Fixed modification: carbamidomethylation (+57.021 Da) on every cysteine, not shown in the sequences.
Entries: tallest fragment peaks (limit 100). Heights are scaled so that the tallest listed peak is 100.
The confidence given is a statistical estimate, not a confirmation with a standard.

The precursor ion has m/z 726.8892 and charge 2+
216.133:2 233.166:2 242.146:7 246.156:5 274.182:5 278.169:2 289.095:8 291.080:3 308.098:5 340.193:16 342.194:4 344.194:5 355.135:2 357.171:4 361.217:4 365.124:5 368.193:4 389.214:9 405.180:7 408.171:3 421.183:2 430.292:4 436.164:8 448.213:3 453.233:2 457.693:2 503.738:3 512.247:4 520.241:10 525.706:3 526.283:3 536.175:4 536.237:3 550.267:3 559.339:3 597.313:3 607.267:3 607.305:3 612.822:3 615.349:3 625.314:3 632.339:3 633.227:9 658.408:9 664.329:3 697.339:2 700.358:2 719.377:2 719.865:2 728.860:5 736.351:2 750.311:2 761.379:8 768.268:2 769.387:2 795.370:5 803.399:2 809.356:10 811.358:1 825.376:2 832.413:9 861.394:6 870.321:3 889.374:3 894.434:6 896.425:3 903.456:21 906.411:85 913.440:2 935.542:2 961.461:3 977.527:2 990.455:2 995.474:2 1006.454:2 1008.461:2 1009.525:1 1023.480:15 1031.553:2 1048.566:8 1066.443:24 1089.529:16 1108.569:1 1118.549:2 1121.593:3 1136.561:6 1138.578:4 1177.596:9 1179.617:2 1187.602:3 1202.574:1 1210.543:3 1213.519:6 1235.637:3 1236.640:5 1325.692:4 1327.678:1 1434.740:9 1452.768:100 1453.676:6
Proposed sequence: KFEDFQVELVAK
Estimated probability: 0.90
Theoretical neutral mass: 1451.7660 Da | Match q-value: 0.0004 | Protein: Spectrin alpha chain, erythrocytic 1 (SPTA1, P02549) | Organism: Homo sapiens | Measured neutral mass: 1451.764 Da
Annotated peaks:
559.339,y5
658.408,y6
1048.566,y9
1177.596,y10
520.241,b4
795.370,b6
894.434,b7
1023.480,b8
512.247,b8 2+
1136.561,b9
1235.637,b10
1031.553,y9-NH3
1006.454,b8-NH3
503.738,b8-NH3 2+
1118.549,b9-H2O
1108.569,a9
1452.768,precursor
1236.640,b10 isotope

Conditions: The biological material was derived from Homo sapiens. Digestion protease: trypsin. Spectra were acquired on timsTOF Pro. Where isotope peaks gave a fragment's charge, it was converted to its singly charged m/z.